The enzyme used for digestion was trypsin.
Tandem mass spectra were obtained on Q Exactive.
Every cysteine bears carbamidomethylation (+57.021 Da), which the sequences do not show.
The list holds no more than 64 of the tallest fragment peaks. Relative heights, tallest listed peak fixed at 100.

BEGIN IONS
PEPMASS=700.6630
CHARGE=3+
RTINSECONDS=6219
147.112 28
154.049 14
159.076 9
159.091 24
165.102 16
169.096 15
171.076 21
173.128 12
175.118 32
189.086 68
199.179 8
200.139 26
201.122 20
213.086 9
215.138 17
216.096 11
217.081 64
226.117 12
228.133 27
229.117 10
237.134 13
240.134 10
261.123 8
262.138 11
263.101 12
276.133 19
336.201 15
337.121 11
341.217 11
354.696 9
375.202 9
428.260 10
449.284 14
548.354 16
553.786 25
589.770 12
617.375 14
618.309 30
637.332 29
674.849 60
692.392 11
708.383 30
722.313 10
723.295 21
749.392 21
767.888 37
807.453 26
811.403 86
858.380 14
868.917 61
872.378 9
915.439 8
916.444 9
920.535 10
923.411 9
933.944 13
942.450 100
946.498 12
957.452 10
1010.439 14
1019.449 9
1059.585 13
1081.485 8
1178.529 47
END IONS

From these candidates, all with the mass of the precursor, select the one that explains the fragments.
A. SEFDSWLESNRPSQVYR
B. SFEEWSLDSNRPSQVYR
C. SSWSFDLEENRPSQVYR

Choice A (SEFDSWLESNRPSQVYR).

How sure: 99%
Ion assignments:
175.118 → y1
749.392 → y6
375.202 → y6++
553.786 → y9++
618.309 → y10++
674.849 → y11++
767.888 → y12++
811.403 → y13++
868.917 → y14++
942.450 → y15++
217.081 → b2
933.944 → y15-NH3++
189.086 → a2
200.139 → QV-CO internal
216.096 → SQ internal
228.133 → QV internal
263.101 → FD internal
159.091 → immonium W